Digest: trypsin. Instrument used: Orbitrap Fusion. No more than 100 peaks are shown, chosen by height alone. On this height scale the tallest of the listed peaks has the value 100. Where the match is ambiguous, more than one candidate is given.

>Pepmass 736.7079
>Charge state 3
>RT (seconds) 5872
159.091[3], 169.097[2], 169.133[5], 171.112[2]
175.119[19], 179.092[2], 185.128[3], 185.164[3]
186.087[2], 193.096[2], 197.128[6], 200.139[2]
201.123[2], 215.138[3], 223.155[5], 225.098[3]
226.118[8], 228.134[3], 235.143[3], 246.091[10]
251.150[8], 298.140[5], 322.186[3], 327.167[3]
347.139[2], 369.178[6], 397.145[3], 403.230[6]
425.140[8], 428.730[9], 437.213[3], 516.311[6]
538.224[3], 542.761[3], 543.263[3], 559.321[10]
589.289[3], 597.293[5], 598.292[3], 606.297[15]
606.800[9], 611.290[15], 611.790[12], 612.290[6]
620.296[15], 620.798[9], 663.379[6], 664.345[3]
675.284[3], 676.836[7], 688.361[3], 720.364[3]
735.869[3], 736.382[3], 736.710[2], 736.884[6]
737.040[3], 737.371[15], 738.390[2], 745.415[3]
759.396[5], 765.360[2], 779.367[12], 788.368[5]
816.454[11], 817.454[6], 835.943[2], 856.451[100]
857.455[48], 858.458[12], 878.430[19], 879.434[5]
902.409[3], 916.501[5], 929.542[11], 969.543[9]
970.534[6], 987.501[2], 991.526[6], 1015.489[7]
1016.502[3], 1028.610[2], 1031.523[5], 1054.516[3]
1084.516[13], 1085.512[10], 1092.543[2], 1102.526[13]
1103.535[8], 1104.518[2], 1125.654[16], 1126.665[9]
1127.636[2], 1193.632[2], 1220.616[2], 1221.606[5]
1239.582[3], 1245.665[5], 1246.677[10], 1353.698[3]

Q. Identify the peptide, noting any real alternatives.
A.
  DGDHIHLNLSHLPAEALAER, near certain, 99%

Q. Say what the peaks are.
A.
175.119 → y1
559.321 → y5
688.361 → y6
759.396 → y7
856.451 → y8
428.730 → y8^2
969.543 → y9
1193.632 → y11
835.943 → y15^2
425.140 → b4
538.224 → b5
675.284 → b6
788.368 → b7
902.409 → b8
1015.489 → b9
1102.526 → b10
1239.582 → b11
620.296 → b11^2
676.836 → b12^2
1084.516 → b10-18
542.761 → b10-18^2
611.290 → b11-18^2
397.145 → a4
987.501 → a9
736.710 → parent^3
169.097 → internal PA
185.128 → internal AL
200.139 → internal LN-28
201.123 → internal LS
223.155 → internal HI-28
225.098 → internal SH
228.134 → internal LN
251.150 → internal HI
298.140 → internal PAE
369.178 → internal PAEA
543.263 → b10-18^2 13C
611.790 → b11-18^2 13C
612.290 → b11-18^2 13C2
620.798 → b11^2 13C
737.040 → parent^3 13C
857.455 → y8 13C
858.458 → y8 13C2
1085.512 → b10-18 13C
1103.535 → b10 13C

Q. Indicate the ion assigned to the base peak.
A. m/z 856.451 is identified as y8, representing the last 8 residues (PAEALAER), charge 1+.

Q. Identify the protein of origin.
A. Succinate dehydrogenase flavoprotein subunit (sdhA, Q5LXE8, Ruegeria pomeroyi), residues 310 to 329.